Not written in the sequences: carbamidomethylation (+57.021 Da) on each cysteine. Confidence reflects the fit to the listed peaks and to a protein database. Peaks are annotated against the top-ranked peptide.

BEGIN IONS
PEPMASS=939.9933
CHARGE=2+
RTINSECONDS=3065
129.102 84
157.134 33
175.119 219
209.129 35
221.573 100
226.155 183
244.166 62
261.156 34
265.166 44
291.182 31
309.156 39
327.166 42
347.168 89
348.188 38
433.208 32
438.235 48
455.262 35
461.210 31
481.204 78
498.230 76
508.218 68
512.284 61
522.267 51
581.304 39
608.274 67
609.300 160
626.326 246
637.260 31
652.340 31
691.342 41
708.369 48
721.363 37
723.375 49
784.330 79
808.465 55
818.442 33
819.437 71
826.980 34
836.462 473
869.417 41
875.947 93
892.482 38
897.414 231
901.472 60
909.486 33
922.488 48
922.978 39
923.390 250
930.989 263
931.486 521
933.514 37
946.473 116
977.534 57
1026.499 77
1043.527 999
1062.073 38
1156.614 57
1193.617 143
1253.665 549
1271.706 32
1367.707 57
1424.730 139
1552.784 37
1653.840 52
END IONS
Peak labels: 175.119 (y1), 209.129 (b2-NH3), 226.155 (b2), 309.156 (internal PTQ-H2O), 327.166 (internal PTQ), 347.168 (y3), 438.235 (b4-NH3), 455.262 (b4), 461.210 (y4), 498.230 (internal PTQGN), 512.284 (b5), 522.267 (y9²⁺), 608.274 (y5), 609.300 (b6-NH3), 626.326 (b6), 721.363 (y6), 723.375 (b7), 808.465 (a8), 819.437 (b8-NH3), 836.462 (b8), 875.947 (y16²⁺), 930.989 (parent-H2O²⁺), 931.486 (parent-NH3²⁺), 933.514 (b9), 946.473 (y8), 1026.499 (y9-NH3), 1043.527 (y9), 1156.614 (y10), 1253.665 (y11), 1271.706 (b12), 1367.707 (y12), 1424.730 (y13), 1552.784 (y14), 1653.840 (y15)
Proposed sequence: KPTQGNPLPPQIFNGDR, 99%
Modified residues: none
Formula: C83H131N25O25
Backbone bonds with an ion: 14 of 16
Protein match: SH3 domain-binding glutamic acid-rich-like protein 2 (SH3BGRL2, Q9UJC5)
Protein positions: 58-74
Observed mass: 1877.972 Da

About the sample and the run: Sampled organism(s): Homo sapiens. Conditions of this sample: material: kidney tissue; method: LC-MS/MS, Q Exactive HF. The peptides come from proteins digested with trypsin. Fragmentation mode: HCD.